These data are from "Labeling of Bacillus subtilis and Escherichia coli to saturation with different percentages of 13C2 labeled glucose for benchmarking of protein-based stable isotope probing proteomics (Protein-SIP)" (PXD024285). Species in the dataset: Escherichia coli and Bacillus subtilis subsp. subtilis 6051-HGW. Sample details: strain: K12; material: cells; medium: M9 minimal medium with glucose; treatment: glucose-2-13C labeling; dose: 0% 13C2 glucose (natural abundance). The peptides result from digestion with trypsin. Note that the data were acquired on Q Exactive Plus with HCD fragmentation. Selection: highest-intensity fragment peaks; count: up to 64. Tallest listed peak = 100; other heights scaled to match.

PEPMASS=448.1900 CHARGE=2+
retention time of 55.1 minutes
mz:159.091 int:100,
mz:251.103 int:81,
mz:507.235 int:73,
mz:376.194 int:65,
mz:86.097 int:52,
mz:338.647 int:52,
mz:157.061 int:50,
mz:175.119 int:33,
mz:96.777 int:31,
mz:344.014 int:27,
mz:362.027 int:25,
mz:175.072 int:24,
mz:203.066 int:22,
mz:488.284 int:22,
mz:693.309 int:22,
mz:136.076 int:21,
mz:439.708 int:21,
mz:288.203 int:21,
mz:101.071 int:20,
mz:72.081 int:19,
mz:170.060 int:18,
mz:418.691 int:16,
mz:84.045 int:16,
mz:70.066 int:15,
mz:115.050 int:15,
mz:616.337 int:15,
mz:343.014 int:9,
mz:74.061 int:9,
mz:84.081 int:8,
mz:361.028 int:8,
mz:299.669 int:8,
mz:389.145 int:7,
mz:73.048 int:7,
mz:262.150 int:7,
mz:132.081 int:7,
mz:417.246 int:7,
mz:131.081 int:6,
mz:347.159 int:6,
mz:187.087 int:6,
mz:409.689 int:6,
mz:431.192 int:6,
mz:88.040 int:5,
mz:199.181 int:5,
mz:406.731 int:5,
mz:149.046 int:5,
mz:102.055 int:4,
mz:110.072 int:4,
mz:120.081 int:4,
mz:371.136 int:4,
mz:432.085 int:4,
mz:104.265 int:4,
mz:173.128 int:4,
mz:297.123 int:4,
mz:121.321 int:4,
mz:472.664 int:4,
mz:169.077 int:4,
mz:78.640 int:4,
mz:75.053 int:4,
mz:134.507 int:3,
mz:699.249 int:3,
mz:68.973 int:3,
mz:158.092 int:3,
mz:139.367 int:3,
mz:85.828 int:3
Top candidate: SDWMNSR
Confidence in the match: 99%
Matched intensity: 40%; Protein match: Hydroxamate siderophore receptor FhuE (fhuE, P16869); Residues whose order the peaks leave open: S1-D2
Fragment matches: immonium W (159.091), y4 (507.235), y3 (376.194), y5-17(2+) (338.647), y1 (175.119), a2 (175.072), b2 (203.066), y5 (693.309), b3 (389.145), y2 (262.150), y5(2+) (347.159), immonium D (88.040), b3-18 (371.136), y1-17 (158.092)